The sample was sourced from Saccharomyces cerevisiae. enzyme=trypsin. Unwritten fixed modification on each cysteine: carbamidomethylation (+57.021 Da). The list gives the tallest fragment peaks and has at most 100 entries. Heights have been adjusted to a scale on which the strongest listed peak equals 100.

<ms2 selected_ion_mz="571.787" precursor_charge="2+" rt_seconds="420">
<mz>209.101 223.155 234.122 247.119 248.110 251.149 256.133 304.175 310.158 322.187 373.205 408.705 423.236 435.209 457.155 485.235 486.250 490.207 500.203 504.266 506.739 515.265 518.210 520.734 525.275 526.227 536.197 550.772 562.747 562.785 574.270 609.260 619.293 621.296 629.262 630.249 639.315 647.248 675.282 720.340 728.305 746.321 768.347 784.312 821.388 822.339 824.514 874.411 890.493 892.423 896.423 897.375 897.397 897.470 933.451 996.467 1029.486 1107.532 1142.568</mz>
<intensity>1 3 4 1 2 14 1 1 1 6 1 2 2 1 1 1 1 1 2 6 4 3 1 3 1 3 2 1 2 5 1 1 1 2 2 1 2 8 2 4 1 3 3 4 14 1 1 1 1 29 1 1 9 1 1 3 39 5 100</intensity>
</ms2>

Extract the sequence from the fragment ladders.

A precursor at m/z 571.787 with charge 2+ means a neutral mass of 1141.559 Da.

Here is the y series, read from the C-terminus and starting from water plus a proton (19.018):
y ion 504.266: +485.248 = residues left unassigned
y ion 619.293: +115.027 = D
y ion 720.340: +101.047 = T
y ion 821.388: +101.048 = T
y ion 892.423: +71.035 = A
y ion 1029.486: +137.063 = H
Beyond the last y ion, up to the whole peptide (MH+): 113.08 = L/I

b ions in order from the N-terminus, measured from a proton (1.007):
b2 251.149: +250.142 = possibly H + L/I (order not shown)
b3 322.187: +71.038 = A
b4 423.236: +101.049 = T
b6 639.315: +216.079 = possibly D + T, or E + S (order not shown)
b7 768.347: +129.032 = E
b8 897.397: +129.050 = E
b9 996.467: +99.070 = V
Between the last b ion and the whole peptide (MH+ - H2O): 128.09 = K

Record: peptide LHATTDEEVK, matched; mass 1141.562 Da, calculated. The mass differences alone cannot distinguish L from I.

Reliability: secure, 99%
Matched peaks: int HA = 209.101; a2+ = 223.155; b2+ = 251.149; b3-H2O+ = 304.175; b3+ = 322.187; b4+ = 423.236; y4-H2O+ = 486.250; y4+ = 504.266; y9-NH3++ = 506.739; precursor-H2O++ = 562.785; y5+ = 619.293; b6-H2O+ = 621.296; b6+ = 639.315; y6+ = 720.340; b7+ = 768.347; y7+ = 821.388; y8-H2O+ = 874.411; y8+ = 892.423; b8+ = 897.397; b9+ = 996.467; y9+ = 1029.486; precursor+ = 1142.568